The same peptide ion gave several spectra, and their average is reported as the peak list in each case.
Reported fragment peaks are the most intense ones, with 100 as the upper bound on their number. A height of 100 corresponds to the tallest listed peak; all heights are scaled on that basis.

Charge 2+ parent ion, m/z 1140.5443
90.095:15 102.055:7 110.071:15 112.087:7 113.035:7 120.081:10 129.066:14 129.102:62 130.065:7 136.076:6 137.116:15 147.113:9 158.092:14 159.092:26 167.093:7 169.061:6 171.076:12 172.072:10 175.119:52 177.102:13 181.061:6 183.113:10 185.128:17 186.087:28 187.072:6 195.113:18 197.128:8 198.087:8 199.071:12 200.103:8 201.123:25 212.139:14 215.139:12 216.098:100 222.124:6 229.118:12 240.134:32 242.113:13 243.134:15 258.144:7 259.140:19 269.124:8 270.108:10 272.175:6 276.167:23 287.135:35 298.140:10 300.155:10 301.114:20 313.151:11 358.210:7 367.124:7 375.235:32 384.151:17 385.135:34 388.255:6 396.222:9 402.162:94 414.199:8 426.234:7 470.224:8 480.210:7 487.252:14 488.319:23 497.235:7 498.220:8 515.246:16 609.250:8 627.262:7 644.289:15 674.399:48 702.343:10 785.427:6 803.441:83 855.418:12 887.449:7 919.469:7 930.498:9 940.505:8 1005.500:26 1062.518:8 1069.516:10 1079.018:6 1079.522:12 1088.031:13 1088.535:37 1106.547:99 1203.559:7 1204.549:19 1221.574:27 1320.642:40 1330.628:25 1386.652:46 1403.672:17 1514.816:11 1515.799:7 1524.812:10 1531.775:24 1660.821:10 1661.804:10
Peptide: TNADLEKM(cam)VDTSDEWIVTR
Confidence: medium, 80%
Alternative assignments: TNADLEK(cam)MVDTSDEWIVTR [very low, 15%]
These differ only in where the modification sits.
Protein match: Beta-ketoacyl-[acyl-carrier-protein] synthase III (fabH, P0A6R0)
Location: 18-36
Taxon: Escherichia coli
Assigned peaks, taking the likeliest candidate: y1 = 175.119 | y2 = 276.167 | y3 = 375.235 | y4 = 488.319 | y5 = 674.399 | y6 = 803.441 | y8 = 1005.500 | y9 = 1106.547 | y10 = 1221.574 | y11 = 1320.642 | b2 = 216.098 | b3 = 287.135 | b4 = 402.162 | b5 = 515.246 | b6 = 644.289 | y1-NH3 = 158.092 | y3-NH3 = 358.210 | y6-H2O = 785.427 | y9-H2O = 1088.535 | y10-H2O = 1203.559 | y10-NH3 = 1204.549 | b2-H2O = 198.087 | b2-NH3 = 199.071 | b3-H2O = 269.124 | b3-NH3 = 270.108 | b4-H2O = 384.151 | b4-NH3 = 385.135 | b5-H2O = 497.235 | b5-NH3 = 498.220 | b6-NH3 = 627.262 | a3 = 259.140 | a5 = 487.252 | internal VT-H2O = 183.113 | internal NA = 186.087 | internal AD = 187.072 | internal VT = 201.123 | internal LE-CO = 215.139 | internal DL = 229.118 | internal EK-H2O = 240.134 | internal LE = 243.134 | internal EK = 258.144 | internal ADL = 300.155 | internal NAD = 301.114 | internal NADL = 414.199 | immonium E = 102.055 | immonium R-NH3 = 112.087 | immonium W = 159.092

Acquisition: Sample species: Escherichia coli. Fragmentation method: HCD.